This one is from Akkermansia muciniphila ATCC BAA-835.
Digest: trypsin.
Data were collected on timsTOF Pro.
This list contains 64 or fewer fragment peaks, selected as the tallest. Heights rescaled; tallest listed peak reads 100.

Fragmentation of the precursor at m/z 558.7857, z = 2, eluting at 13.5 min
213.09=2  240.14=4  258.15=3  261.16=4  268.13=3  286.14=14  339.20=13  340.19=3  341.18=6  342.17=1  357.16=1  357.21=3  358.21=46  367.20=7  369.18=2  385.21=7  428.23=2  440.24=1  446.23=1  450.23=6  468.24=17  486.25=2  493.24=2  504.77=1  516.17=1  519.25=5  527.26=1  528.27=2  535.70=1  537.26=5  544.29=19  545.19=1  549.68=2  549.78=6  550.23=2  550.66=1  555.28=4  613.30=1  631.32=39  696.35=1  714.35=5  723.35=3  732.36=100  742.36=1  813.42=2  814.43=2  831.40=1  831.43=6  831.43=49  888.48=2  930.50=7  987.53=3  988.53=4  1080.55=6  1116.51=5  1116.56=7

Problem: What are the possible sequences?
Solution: EGVVTSWPNK - very strong

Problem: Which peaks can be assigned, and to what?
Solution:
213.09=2[unassigned]  240.14=4[unassigned]  258.15=3[a3]  261.16=4[y2]  268.13=3[b3-H2O]  286.14=14[b3]  339.20=13[unassigned]  340.19=3[unassigned]  341.18=6[y3-NH3]  342.17=1[unassigned]  357.16=1[unassigned]  357.21=3[a4]  358.21=46[y3]  367.20=7[b4-H2O]  369.18=2[unassigned]  385.21=7[b4]  428.23=2[unassigned]  440.24=1[unassigned]  446.23=1[unassigned]  450.23=6[unassigned]  468.24=17[b5-H2O]  486.25=2[b5]  493.24=2[unassigned]  504.77=1[unassigned]  516.17=1[unassigned]  519.25=5[unassigned]  527.26=1[y4-NH3]  528.27=2[unassigned]  535.70=1[unassigned]  537.26=5[unassigned]  544.29=19[y4]  545.19=1[unassigned]  549.68=2[unassigned]  549.78=6[parent-H2O 2+]  550.23=2[unassigned]  550.66=1[unassigned]  555.28=4[b6-H2O]  613.30=1[y5-H2O]  631.32=39[y5]  696.35=1[unassigned]  714.35=5[y6-H2O]  723.35=3[unassigned]  732.36=100[y6]  742.36=1[unassigned]  813.42=2[y7-H2O]  814.43=2[unassigned]  831.40=1[unassigned]  831.43=6[unassigned]  831.43=49[y7]  888.48=2[unassigned]  930.50=7[y8]  987.53=3[y9]  988.53=4[y9 iso1]  1080.55=6[unassigned]  1116.51=5[unassigned]  1116.56=7[parent]

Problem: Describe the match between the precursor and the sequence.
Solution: The error is -3.8 ppm relative to the theoretical m/z of 558.7878.

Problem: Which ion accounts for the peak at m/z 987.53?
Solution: At m/z 987.53 the ion is y9, which denotes the last 9 residues (GVVTSWPNK), charge 1+.

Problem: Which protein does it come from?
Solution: Chaperone protein HtpG (htpG, B2UP42), residues 371 to 380.